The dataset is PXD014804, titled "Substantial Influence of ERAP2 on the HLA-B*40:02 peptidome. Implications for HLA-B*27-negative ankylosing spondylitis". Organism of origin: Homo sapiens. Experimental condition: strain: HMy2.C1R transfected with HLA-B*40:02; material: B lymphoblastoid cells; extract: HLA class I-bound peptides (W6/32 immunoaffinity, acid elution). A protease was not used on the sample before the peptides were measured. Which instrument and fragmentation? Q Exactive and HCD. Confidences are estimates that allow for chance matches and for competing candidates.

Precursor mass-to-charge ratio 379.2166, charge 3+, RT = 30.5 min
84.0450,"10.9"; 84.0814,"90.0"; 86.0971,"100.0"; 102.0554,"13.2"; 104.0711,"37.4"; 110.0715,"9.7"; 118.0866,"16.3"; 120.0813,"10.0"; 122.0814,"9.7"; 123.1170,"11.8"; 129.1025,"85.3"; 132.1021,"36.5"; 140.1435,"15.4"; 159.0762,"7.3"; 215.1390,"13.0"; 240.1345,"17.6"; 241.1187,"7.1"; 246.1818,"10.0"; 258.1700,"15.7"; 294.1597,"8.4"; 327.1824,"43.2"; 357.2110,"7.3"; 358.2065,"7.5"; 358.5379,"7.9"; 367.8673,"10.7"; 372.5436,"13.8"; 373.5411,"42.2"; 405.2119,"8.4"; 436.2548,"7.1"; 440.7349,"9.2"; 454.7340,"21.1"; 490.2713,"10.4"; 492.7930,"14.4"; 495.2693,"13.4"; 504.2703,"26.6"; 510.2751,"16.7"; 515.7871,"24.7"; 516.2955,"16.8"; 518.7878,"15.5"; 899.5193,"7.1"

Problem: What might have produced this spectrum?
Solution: KEFKEVEKV - 0.99

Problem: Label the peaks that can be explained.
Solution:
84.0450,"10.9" imm E-H2O; 84.0814,"90.0" imm K-NH3; 86.0971,"100.0" n/a; 102.0554,"13.2" imm E; 104.0711,"37.4" n/a; 110.0715,"9.7" n/a; 118.0866,"16.3" y1; 120.0813,"10.0" imm F; 122.0814,"9.7" n/a; 123.1170,"11.8" n/a; 129.1025,"85.3" n/a; 132.1021,"36.5" n/a; 140.1435,"15.4" n/a; 159.0762,"7.3" n/a; 215.1390,"13.0" n/a; 240.1345,"17.6" b2-H2O; 241.1187,"7.1" b2-NH3; 246.1818,"10.0" y2; 258.1700,"15.7" n/a; 294.1597,"8.4" n/a; 327.1824,"43.2" n/a; 357.2110,"7.3" y3-H2O; 358.2065,"7.5" n/a; 358.5379,"7.9" n/a; 367.8673,"10.7" n/a; 372.5436,"13.8" n/a; 373.5411,"42.2" precursor-NH3+++; 405.2119,"8.4" b3; 436.2548,"7.1" n/a; 440.7349,"9.2" n/a; 454.7340,"21.1" n/a; 490.2713,"10.4" n/a; 492.7930,"14.4" n/a; 495.2693,"13.4" y8-H2O++; 504.2703,"26.6" y8++; 510.2751,"16.7" n/a; 515.7871,"24.7" n/a; 516.2955,"16.8" n/a; 518.7878,"15.5" n/a; 899.5193,"7.1" n/a